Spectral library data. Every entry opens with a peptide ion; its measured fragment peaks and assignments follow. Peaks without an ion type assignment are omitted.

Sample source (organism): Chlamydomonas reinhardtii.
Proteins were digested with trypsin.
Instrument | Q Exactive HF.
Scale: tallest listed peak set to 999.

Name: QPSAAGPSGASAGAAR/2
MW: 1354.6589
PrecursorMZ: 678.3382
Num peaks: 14
175.118 295 y(1)
209.092 40 b(2)-17
246.154 32 y(2)
296.123 157 b(3)-17
367.161 394 b(4)-17
374.210 38 y(4)
422.717 121 y(10)^2
438.197 215 b(5)-17
532.283 119 y(6)
660.336 188 y(8)
747.365 49 y(9)
844.428 556 y(10)
901.447 999 y(11)
972.476 183 y(12)
Probability: 98%

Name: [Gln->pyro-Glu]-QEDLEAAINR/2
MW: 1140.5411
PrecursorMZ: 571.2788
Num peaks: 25
158.092 30 y(1)-17
175.118 314 y(1)
201.123 140 int(DL-28)
213.088 33 a(2)
229.117 45 int(DL)
241.081 112 b(2)
243.134 75 int(LE)
256.166 20 int(AAI)
272.135 107 y(2)-17
289.161 193 y(2)
338.096 22 b(3)-18
356.108 258 b(3)
358.160 48 int(EDL)
385.215 30 y(3)-17
402.245 234 y(3)
429.196 19 int(DLEA)
441.197 208 a(4)
469.190 141 b(4)
473.281 444 y(4)
527.293 51 y(5)-17
544.318 999 y(5)
598.234 68 b(5)
655.351 184 y(6)-18
673.362 687 y(6)
786.439 82 y(7)
Probability: 99%

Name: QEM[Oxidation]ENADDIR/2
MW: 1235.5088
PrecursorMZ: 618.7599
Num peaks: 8
175.119 577 y(1)
288.202 999 y(2)
388.118 939 b(3)-17
403.230 210 y(3)
518.257 214 y(4)
589.294 510 y(5)
703.334 670 y(6)
832.376 292 y(7)
Probability: 99%

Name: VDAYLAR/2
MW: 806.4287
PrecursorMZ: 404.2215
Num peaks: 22
175.119 294 y(1)
185.128 20 int(LA)
197.092 457 b(2)-18
207.112 44 int(AY-28)
215.103 161 b(2)
229.129 119 y(2)-17
235.107 25 int(AY)
246.156 250 y(2)
249.159 111 int(YL-28)
258.144 60 a(3)
261.655 75 y(4)^2
268.129 43 b(3)-18
277.155 48 int(YL)
286.139 101 b(3)
342.212 46 y(3)-17
348.191 20 int(AYL)
359.239 454 y(3)
395.215 70 p-18^2
431.190 14 b(4)-18
505.275 40 y(4)-17
522.303 999 y(4)
593.340 213 y(5)
Probability: 99%